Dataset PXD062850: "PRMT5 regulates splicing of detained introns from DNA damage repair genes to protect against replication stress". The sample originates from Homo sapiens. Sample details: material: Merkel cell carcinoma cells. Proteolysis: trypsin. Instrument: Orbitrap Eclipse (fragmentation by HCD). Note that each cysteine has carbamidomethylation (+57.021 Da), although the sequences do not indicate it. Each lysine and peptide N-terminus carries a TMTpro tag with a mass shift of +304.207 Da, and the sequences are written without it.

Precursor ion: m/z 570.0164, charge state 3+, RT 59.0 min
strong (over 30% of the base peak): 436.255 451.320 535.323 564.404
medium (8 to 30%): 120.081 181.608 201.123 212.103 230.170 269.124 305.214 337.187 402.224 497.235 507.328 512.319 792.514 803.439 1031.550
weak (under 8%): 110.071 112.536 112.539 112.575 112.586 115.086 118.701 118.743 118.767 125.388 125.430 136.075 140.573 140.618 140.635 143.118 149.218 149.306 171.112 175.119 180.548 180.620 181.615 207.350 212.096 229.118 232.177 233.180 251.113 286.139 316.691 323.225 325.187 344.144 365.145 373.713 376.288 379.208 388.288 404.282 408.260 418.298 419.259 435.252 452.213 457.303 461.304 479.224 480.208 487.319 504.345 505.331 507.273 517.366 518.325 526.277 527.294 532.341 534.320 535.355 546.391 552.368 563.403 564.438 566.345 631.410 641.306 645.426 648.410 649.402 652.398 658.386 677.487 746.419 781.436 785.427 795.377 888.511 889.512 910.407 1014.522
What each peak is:
451.32: y1 +K
564.40: y2 +L
677.49: y3 +I
792.51: y4 +D
436.26: b1 +M
535.32: b2 +V
746.42: b4 +PN
803.44: b5 +G
1031.55: b7 +LD
546.39: y2-18
785.43: b5-18
1014.52: b7-17
408.26: a1
507.33: a2
143.12: int GL-28
171.11: int GL
201.12: int LD-28
212.10: int PN
229.12: int LD
269.12: int PNG
286.14: int GLD
497.24: int PNGLD
305.21: intact tag
Best candidate: MVPNGLDILK
Chance of being right: 0.99
Mass error: +1.4 ppm
Matched intensity: 66%
Bonds covered: 8 of 9
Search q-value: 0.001
Protein match: Glycogen debranching enzyme (AGL, P35573)
Organism: Homo sapiens
Order taken from the database: P3-N4